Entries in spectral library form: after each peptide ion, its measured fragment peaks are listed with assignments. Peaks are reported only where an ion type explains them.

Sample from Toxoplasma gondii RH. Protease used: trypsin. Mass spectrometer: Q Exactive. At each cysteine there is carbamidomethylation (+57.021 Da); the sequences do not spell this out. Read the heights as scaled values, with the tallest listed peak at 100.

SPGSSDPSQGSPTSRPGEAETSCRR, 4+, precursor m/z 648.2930
101.071	2	immonium Q
145.061	2	int. GS
155.081	1	int. PG
157.097	20	a2
175.119	4	y1
185.092	14	b2
224.104	4	b3-H2O
242.114	9	b3
284.125	3	int. PGE
301.150	2	a4
311.135	4	b4-H2O
329.146	5	b4
340.168	7	y5++
398.168	3	b5-H2O
440.209	5	y7++
444.173	6	int. PGSSD
513.193	3	b6-H2O
531.204	9	b6
564.270	1	y15+++
581.768	2	y10++
583.277	6	y16+++
625.962	3	y17+++
626.301	4	y17+++ 13C
626.536	33	y24++++
626.786	40	y24++++ 13C
643.793	10	prec-H2O++++
644.042	12	prec-NH3++++
654.974	4	y18+++
687.323	100	y19+++
725.665	14	y20+++
754.675	19	y21+++
783.688	13	y22+++
793.875	3	y14-NH3++
802.382	5	y14++
802.695	36	y23+++
835.039	2	y24+++
981.960	2	y18++
1030.481	2	y19++
Conf.: 99%

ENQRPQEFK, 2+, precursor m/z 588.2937
102.055	20	a1
120.081	36	immonium F
129.102	46	y1-H2O
130.086	26	y1-NH3
147.112	41	y1
216.098	61	a2
226.082	6	b2-H2O
276.170	9	y2-H2O
294.181	63	y2
441.704	7	b7++
523.773	25	y8++
528.252	9	b4
579.290	100	prec-H2O++
648.332	15	y5
753.360	15	b6
854.406	19	a7
864.396	22	b7-H2O
882.405	76	b7
1001.480	8	a8
1011.459	8	b8-H2O
1029.466	32	b8
Conf.: 99%

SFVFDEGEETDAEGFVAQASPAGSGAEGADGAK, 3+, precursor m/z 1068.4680
101.071	8	immonium Q
120.081	84	immonium F
130.086	4	y1-NH3
141.102	7	int. PA-CO
147.112	9	y1
159.076	4	int. AS
169.097	9	int. PA
171.112	9	int. VA
177.102	6	int. GF-CO
200.103	41	int. AQ
205.097	4	int. GF
207.112	24	a2
219.149	7	int. FV-CO
226.118	5	int. PAG
235.107	55	b2
247.143	6	int. FV
269.124	6	int. QAS-H2O
271.139	13	int. AQA
275.171	19	y3
287.134	10	int. QAS
299.171	12	int. VAQ
304.165	8	int. GFV
313.150	8	int. SPAG
334.175	43	b3
358.171	9	int. AQAS
362.170	8	int. VFD
375.202	5	int. GFVA
390.198	12	y4
392.145	5	int. FDE
481.244	8	b4
518.256	22	y6
535.248	5	y13-H2O++
544.253	61	y13++
587.769	21	y14++
596.271	7	b5
647.300	10	y7
678.311	6	y16-H2O++
707.307	5	b6-H2O
718.336	6	y8
725.312	8	b6
775.357	20	y9
862.390	12	y10
911.376	7	b8
919.410	31	y11
990.448	13	y12
1040.419	5	b9
1087.500	100	y13
1174.532	47	y14
1245.569	19	y15
1373.625	4	y16
1444.665	6	y17
1513.594	8	b14
Conf.: 99%